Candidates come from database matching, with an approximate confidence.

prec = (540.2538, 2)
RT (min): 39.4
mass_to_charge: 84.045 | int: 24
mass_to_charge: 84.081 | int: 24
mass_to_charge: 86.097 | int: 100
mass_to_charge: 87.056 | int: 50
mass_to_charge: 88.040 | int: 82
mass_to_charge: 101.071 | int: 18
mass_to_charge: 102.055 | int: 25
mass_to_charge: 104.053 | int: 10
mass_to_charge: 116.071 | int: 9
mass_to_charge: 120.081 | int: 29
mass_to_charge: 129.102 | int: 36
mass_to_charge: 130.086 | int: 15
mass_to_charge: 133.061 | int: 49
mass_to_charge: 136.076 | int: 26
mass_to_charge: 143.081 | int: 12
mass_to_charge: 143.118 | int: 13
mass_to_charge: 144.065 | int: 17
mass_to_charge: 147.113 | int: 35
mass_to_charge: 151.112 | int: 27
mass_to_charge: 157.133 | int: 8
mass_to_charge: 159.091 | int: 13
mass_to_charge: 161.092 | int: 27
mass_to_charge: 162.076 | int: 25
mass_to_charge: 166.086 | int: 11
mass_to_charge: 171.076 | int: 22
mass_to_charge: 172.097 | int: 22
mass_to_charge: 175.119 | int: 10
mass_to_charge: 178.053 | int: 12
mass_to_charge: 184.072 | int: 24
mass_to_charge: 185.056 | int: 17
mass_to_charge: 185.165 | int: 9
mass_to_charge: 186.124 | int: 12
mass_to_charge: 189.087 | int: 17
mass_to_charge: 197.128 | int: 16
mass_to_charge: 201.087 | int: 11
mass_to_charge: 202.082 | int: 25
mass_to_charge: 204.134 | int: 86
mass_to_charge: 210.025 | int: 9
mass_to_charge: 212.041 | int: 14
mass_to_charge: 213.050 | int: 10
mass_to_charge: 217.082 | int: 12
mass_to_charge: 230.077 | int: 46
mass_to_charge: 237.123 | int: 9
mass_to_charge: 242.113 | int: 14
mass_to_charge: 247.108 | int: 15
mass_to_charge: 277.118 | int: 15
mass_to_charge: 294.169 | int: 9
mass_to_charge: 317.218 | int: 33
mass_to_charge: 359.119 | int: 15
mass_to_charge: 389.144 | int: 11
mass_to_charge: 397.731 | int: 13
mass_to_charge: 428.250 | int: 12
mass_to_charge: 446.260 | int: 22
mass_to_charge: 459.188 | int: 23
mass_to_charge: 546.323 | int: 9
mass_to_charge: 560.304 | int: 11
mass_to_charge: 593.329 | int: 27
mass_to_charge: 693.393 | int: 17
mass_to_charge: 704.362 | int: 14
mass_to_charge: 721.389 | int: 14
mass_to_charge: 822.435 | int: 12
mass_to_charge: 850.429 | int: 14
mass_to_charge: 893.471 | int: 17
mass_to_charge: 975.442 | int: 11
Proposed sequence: NDEQFEIGK
Probability: 99%
PTMs: none
Molecular formula: C46H70N12O18
Mass error: -0.1 ppm
Share of listed intensity explained: 55%
Cleavages seen: 7 of 8
Neutral mass: 1078.493 Da
Residues the ladder does not order: N1-D2
Annotated peaks:
- 147.113: y1
- 204.134: y2
- 317.218: y3
- 446.260: y4
- 593.329: y5
- 721.389: y6
- 850.429: y7
- 230.077: b2
- 359.119: b3
- 129.102: y1-18
- 130.086: y1-17
- 186.124: y2-18
- 428.250: y4-18
- 704.362: y6-17
- 213.050: b2-17
- 87.056: a1
- 202.082: a2
- 84.045: Imm-E-18
- 84.081: Imm-K-17
- 86.097: Imm-L/I
- 88.040: Imm-D
- 101.071: Imm-Q
- 102.055: Imm-E
- 120.081: Imm-F

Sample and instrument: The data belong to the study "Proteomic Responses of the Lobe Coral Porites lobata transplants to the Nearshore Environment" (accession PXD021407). Source species: Porites lobata. Reciprocal transplant experiment with lobe coral colonies from a polluted nearshore site and a less polluted offshore site, testing whether the populations are locally adapted. Fragments of three colonies per population were back- or cross-transplanted for 30 days (4 origin-by-site treatments) and the coral host proteome was compared. Recorded for this sample: material: coral fragment; extract: host S9 post-mitochondrial protein fraction, tryptic digest. The protease used was trypsin. Instrument: Q Exactive (fragmentation by HCD).